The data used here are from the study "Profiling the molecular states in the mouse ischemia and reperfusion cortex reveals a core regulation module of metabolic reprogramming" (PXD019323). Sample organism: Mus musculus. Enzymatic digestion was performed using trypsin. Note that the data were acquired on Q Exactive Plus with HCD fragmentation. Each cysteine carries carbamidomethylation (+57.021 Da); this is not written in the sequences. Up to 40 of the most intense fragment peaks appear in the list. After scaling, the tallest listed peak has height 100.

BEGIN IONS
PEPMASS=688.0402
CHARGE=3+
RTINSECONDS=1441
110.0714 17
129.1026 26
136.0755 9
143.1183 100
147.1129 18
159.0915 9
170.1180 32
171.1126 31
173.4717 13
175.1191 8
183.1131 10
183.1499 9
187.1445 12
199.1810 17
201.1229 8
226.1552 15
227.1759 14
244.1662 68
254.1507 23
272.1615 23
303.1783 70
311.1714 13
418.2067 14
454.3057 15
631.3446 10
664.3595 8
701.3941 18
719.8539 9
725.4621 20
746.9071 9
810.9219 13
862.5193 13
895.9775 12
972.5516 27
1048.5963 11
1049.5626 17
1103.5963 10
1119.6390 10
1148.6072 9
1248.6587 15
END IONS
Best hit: GITGIEDKEAWHGK[+86.0368]PLPK [very likely]
Monoisotopic mass: 2061.0895 Da; Precursor mass error: +4.5 ppm; Share of listed intensity explained: 58%; From protein: Transketolase (Tkt, P40142); Protein positions: 247-264; Neutral mass: 2061.099 Da
Peak labels:
147.1129	y1 +K
244.1662	y2 +P
454.3057	y4 +PL
725.4621	y6 +GK[+86.0368]
862.5193	y7 +H
1048.5963	y8 +W
1119.6390	y9 +A
1248.6587	y10 +E
810.9219	y13^2 +EDK
895.9775	y15^2 +GI
171.1126	b2 +GI
272.1615	b3 +T
129.1026	y1-H2O
226.1552	y2-H2O
254.1507	b3-H2O
311.1714	b4-H2O
143.1183	a2
110.0714	Imm-H
159.0915	Imm-W